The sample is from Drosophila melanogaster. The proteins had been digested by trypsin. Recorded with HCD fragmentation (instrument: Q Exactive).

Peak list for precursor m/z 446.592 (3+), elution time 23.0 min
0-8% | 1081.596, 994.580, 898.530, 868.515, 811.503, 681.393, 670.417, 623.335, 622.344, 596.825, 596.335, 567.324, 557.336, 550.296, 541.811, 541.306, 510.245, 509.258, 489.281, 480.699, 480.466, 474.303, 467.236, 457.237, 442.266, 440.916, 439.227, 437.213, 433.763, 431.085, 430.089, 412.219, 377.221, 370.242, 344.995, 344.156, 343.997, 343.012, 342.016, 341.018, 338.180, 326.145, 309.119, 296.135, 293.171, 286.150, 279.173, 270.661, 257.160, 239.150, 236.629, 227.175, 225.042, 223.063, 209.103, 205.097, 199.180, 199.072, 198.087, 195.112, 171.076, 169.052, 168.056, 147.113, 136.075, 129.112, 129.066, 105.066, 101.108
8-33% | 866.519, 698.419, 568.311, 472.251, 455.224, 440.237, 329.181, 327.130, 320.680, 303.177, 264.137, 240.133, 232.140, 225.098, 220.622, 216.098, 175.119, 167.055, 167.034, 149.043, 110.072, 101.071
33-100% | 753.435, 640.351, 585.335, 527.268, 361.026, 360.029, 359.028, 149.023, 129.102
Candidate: KQSQIILSHAGR (0.99)
Chemical formula: C57H100N20O17; Matched intensity: 57%; Backbone bonds with an ion: 10 of 11; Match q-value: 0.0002
Annotation: 101.071 -> Q immonium, 101.108 -> a1, 110.072 -> H immonium, 129.066 -> AG internal, 129.112 -> R immonium, 175.119 -> y1, 198.087 -> QS-18 internal, 199.180 -> II-28 internal, 209.103 -> HA internal, 216.098 -> QS internal, 220.622 -> y4^2+, 225.098 -> SH internal, 227.175 -> II internal, 232.140 -> y2, 236.629 -> b4^2+, 239.150 -> b2-18, 240.133 -> b2-17, 257.160 -> b2, 264.137 -> y5^2+, 286.150 -> y3-17, 293.171 -> b5^2+, 296.135 -> SHA internal, 303.177 -> y3, 320.680 -> y6^2+, 326.145 -> QSQ-18 internal, 329.181 -> SQI internal, 338.180 -> LSH internal, 344.156 -> QSQ internal, 377.221 -> y7^2+, 433.763 -> y8^2+, 440.237 -> y4, 440.916 -> precursor-17^3+, 442.266 -> SQII internal, 455.224 -> b4-17, 457.237 -> QSQI internal, 472.251 -> b4, 489.281 -> y9-17^2+, 509.258 -> y5-18, 510.245 -> y5-17, 527.268 -> y5, 541.306 -> y10^2+, 541.811 -> y10^2+ iso1, 557.336 -> a5, 567.324 -> b5-18, 568.311 -> b5-17, 585.335 -> b5, 596.335 -> y11-18^2+, 596.825 -> y11-17^2+, 622.344 -> y6-18, 640.351 -> y6, 681.393 -> b6-17, 698.419 -> b6, 753.435 -> y7, 811.503 -> b7, 866.519 -> y8, 898.530 -> b8, 994.580 -> y9